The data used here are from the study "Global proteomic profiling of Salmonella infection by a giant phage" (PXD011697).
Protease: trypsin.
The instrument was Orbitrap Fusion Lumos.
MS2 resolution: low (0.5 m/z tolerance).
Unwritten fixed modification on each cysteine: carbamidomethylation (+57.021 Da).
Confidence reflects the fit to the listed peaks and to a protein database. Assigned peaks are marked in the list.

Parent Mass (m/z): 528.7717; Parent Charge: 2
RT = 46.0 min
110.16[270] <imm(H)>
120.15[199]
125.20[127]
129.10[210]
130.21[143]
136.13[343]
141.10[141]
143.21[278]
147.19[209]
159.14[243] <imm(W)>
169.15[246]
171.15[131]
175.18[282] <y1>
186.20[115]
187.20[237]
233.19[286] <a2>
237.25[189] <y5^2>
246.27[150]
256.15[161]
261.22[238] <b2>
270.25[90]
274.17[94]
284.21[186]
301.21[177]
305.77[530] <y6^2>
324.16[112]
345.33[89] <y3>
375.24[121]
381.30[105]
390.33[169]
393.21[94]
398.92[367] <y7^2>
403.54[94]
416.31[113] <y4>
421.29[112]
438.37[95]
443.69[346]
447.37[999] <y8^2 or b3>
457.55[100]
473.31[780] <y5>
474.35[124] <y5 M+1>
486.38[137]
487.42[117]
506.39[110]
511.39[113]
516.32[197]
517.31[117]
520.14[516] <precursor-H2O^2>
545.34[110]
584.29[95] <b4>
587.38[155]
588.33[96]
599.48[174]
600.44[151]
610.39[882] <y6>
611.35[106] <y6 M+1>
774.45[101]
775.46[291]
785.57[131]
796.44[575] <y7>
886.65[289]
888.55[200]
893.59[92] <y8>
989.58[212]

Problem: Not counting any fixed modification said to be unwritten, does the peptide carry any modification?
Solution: No reportable modification.

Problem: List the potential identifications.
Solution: YPWHGALGR (very high)

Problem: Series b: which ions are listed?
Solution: b2 and b4.

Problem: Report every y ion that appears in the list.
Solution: y1, y3, y4, y5, y6, y7 and y8.